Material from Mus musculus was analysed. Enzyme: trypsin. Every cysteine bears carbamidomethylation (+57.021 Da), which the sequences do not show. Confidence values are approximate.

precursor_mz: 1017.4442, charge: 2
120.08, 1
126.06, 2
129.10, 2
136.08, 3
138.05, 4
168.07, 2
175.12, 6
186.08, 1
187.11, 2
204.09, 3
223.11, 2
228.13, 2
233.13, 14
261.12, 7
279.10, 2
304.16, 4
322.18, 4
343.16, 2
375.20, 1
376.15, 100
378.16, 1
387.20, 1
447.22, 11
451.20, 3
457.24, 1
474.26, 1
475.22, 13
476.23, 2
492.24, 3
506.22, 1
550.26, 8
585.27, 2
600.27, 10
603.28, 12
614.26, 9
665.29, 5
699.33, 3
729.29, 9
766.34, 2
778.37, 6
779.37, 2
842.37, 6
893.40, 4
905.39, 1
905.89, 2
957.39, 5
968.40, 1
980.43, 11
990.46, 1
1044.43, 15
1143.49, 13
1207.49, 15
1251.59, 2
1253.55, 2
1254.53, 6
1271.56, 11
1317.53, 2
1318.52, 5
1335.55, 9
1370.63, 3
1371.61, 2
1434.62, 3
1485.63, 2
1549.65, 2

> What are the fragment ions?
175.12 [y(1)], 304.16 [y(2)], 451.20 [y(3)], 614.26 [y(4)], 729.29 [y(5)], 842.37 [y(6)], 957.39 [y(7)], 1044.43 [y(8)], 1207.49 [y(9)], 1335.55 [y(10)], 1434.62 [y(11)], 1549.65 [y(12)], 905.39 [y(14)(2+)], 322.18 [b(3)], 600.27 [b(5)], 699.33 [b(6)], 990.46 [b(8)], 387.20 [y(3)-CH4SO], 550.26 [y(4)-CH4SO], 665.29 [y(5)-CH4SO], 778.37 [y(6)-CH4SO], 893.40 [y(7)-CH4SO], 980.43 [y(8)-CH4SO], 1143.49 [y(9)-CH4SO], 1271.56 [y(10)-CH4SO], 1317.53 [y(10)-H2O], 1318.52 [y(10)-NH3], 343.16 [int(DVQ)], 376.15 [int(PYD)], 475.22 [int(PYDV)], 506.22 [int(YDVQ)], 603.28 [int(PYDVQ)], 766.34 [int(PYDVQY)], 136.08 [immonium Y], 905.89 [y(14)(2+) 13C]

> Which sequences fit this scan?
[Gln->pyro-Glu]-QIPYDVQYSDIDYM[Oxidation]ER
How sure: almost certain
Other possibilities: none close

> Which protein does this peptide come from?
Sucrase-isomaltase, intestinal (Mgam, A0A571BF69), residues 1244 to 1259.

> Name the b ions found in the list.
b3, b5, b6 and b8.